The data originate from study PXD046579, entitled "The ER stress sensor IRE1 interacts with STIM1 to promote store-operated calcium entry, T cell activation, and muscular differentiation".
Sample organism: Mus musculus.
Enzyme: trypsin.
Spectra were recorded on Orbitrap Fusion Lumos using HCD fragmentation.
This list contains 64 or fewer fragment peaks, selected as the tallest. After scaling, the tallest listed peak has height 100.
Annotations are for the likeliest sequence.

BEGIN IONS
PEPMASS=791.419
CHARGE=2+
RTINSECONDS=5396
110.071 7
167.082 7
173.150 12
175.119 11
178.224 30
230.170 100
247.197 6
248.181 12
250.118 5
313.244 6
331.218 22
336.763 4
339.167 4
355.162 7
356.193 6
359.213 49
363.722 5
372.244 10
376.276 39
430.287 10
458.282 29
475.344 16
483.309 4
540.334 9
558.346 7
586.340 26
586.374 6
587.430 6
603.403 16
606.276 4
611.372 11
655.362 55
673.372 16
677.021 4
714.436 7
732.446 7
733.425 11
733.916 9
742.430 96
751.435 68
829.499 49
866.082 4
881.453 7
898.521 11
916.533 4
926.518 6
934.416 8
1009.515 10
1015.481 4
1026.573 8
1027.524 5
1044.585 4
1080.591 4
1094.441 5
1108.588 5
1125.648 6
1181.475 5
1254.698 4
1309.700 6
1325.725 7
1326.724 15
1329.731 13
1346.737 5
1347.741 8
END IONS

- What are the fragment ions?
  [(376.28, "y1 +K[TMT6plex]"), (475.34, "y2 +V"), (603.40, "y3 +Q"), (732.45, "y4 +E"), (829.50, "y5 +P"), (359.21, "b1 +[TMT6plex]-E"), (458.28, "b2 +V"), (586.34, "b3 +Q"), (586.37, "y3-17"), (714.44, "y4-18"), (898.52, "y6-98"), (1026.57, "y7-98"), (1125.65, "y8-98"), (655.36, "b4-98"), (881.45, "b6-98"), (1009.52, "b7-98"), (1108.59, "b8-98"), (331.22, "a1"), (430.29, "a2"), (558.35, "a3"), (742.43, "parent-98^2"), (355.16, "internal-PEQ"), (230.17, "cleaved tag")]

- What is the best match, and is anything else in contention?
  [TMT6plex]-EVQS[Phospho]PEQVK[TMT6plex], 99%

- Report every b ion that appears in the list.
  b1, b2 and b3.

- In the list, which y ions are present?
  y1, y2, y3, y4 and y5.